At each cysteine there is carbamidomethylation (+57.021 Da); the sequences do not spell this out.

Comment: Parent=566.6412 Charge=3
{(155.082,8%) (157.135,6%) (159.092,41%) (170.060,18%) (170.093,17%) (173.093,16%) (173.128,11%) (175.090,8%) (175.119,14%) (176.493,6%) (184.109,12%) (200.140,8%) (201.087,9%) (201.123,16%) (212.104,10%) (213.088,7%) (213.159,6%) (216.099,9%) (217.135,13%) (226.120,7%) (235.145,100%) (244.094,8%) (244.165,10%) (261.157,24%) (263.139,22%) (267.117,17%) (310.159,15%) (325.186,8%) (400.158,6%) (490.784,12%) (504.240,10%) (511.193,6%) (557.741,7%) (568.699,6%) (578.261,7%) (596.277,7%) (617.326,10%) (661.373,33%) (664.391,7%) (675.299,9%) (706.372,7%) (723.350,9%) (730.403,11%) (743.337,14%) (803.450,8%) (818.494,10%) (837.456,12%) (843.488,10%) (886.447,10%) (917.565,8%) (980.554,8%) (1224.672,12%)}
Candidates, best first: {"YVNPPFHLIINENK": "secure"}
Mods: none; Chemical formula: C80H120N20O21; Calculated mass: 1696.8937 Da; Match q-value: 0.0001; Precursor neutral mass: 1696.902 Da; Order not fixed by the main ion series: Y1-V2, P5-F6, N11-E12, N13-K14
Annotated peaks: 235.145: a2, 661.373: y11 2+, 261.157: y2, 263.139: b2, 490.784: y8 2+, 1224.672: y10, 730.403: y6, 617.326: y5, 504.240: y4, 843.488: y7, 980.554: y8

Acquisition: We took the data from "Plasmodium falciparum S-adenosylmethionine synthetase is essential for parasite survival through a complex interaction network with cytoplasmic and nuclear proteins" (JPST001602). The sample: organism: Plasmodium falciparum; strain: NF54; extract: streptavidin pull-down of biotinylated proteins; method: nanoLC-MS/MS Orbitrap Exploris 480 DDA positive mode. The proteins had been digested by trypsin. Ion dissociation was performed by HCD.